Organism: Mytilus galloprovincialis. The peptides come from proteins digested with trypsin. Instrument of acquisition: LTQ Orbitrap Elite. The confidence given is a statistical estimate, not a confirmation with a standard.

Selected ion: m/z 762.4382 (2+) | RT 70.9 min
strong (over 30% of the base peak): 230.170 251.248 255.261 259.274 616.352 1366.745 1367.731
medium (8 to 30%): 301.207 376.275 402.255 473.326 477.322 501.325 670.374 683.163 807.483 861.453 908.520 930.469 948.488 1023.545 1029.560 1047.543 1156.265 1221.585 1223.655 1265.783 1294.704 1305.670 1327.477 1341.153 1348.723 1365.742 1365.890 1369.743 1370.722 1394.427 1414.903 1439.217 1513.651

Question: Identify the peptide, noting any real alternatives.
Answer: (+229.16)-ATVDTGSSVTK(+229.16) 99%

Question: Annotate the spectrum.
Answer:
230.170,cleaved tag
616.352,b4
908.520,y7
402.255,b2
301.207,b1
376.275,y1
1023.545,y8
1047.543,b9
1223.655,y10
930.469,b8-18
473.326,a3
948.488,b8
477.322,y2
807.483,y6
501.325,b3
861.453,b7
1029.560,b9-18

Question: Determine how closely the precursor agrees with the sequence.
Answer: Error in ppm: +0.7 (calculated m/z 762.4377).

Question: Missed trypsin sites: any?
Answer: Missed cleavages: none.